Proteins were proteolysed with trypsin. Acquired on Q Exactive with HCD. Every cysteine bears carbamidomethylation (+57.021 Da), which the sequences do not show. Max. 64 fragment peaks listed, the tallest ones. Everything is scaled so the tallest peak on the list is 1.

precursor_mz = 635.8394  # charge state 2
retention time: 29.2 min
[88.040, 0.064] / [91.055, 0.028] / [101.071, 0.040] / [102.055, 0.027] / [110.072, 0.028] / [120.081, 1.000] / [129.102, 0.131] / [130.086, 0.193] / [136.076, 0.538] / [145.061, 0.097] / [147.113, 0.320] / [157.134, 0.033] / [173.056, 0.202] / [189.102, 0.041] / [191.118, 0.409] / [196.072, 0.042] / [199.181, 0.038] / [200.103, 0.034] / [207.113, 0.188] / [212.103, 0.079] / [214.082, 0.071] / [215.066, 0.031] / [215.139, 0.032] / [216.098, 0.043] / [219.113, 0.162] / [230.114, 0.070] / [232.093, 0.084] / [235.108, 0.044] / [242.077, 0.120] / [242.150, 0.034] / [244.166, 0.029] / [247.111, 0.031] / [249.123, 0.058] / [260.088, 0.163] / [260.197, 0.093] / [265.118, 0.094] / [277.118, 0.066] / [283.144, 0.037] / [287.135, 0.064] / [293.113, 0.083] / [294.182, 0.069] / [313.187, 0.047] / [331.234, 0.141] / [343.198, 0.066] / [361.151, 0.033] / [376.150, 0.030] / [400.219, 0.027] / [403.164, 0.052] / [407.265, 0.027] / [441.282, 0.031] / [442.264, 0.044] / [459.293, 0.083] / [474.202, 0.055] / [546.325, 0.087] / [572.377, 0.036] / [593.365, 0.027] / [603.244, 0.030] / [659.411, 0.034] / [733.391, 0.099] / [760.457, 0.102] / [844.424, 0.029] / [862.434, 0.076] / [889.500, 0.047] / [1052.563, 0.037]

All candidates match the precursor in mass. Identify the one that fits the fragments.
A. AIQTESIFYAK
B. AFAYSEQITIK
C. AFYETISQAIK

Answer: C (AFYETISQAIK). Number of matched b and y ions: 2 for A, 4 for B and 10 for C.

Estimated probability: 99%
Fragment ions: 147.11: y1 | 260.20: y2 | 331.23: y3 | 459.29: y4 | 546.33: y5 | 659.41: y6 | 760.46: y7 | 889.50: y8 | 1052.56: y9 | 219.11: b2 | 129.10: y1-18 | 130.09: y1-17 | 441.28: y4-18 | 442.26: y4-17 | 191.12: a2 | 200.10: int(QA) | 215.14: int(TI) | 216.10: int(SQ) | 265.12: int(YE-28) | 287.14: int(SQA) | 293.11: int(YE) | 313.19: int(QAI) | 400.22: int(ISQA) | 101.07: Imm-Q | 102.06: Imm-E | 120.08: Imm-F | 136.08: Imm-Y